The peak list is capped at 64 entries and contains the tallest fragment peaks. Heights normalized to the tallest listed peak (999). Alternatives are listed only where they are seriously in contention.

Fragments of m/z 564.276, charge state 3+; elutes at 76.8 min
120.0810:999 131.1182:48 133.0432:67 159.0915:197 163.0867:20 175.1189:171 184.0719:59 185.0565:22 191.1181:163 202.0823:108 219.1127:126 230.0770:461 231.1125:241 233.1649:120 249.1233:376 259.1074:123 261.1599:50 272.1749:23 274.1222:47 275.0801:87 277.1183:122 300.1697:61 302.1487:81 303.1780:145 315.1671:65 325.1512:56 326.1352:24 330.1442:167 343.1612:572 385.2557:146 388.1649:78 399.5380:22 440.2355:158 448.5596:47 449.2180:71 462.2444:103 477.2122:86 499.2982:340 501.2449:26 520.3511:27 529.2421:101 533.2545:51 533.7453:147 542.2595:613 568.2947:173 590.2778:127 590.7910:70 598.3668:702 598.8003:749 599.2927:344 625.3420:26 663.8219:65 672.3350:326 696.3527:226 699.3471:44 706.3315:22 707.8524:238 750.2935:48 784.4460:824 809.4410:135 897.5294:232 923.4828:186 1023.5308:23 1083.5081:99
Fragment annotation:
* 175.1189 = y1 +R
* 303.1780 = y2 +Q
* 440.2355 = y3 +H
* 568.2947 = y4 +Q
* 696.3527 = y5 +Q
* 809.4410 = y6 +L
* 923.4828 = y7 +N
* 462.2444 = y7 2+
* 1083.5081 = y8 +C[+57.0215]
* 542.2595 = y8 2+
* 598.8003 = y9 2+ +L
* 672.3350 = y10 2+ +F
* 448.5596 = y10 3+
* 707.8524 = y11 2+ +A
* 277.1183 = b2 +EF
* 533.7453 = y8-NH3 2+
* 663.8219 = y10-NH3 2+
* 699.3471 = y11-NH3 2+
* 259.1074 = b2-H2O
* 330.1442 = b3-H2O
* 477.2122 = b4-H2O
* 249.1233 = a2
* 191.1181 = internal-FA-CO
* 219.1127 = internal-FA
* 233.1649 = internal-FL-CO
* 261.1599 = internal-FL
* 274.1222 = internal-LC[+57.0215]
* 275.0801 = internal-C[+57.0215]N
* 388.1649 = internal-LC[+57.0215]N
* 501.2449 = internal-LC[+57.0215]NL
* 120.0810 = imm. F
* 133.0432 = imm. C(cam)
Suggested sequence: EFAFLC[+57.0215]NLQQHQR
Estimated probability: 0.99
Molecular formula: C74H111N23O21S
Intensity explained: 55%
Source protein: PR domain zinc finger protein 2 (PRDM2, Q13029)
Position in protein: 1199-1211
Species: Homo sapiens
Observed mass: 1689.806 Da
Residues whose order the peaks leave open: E1-F2
Another precursor seems to contribute: NDLWVNPLR (2+, m/z 563.81): b2 230.0770, b3 343.1612, y3 385.2557, y4 499.2982, b4 529.2421, y5 598.3668, y6 784.4460, y7 897.5294

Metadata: This sample is of Homo sapiens origin. The sample: strain: U2OS; treatment: untreated; time: 0 h; extract: His10-SUMO-2 conjugate purification (denaturing). The digesting enzyme was trypsin. Fragmentation by HCD.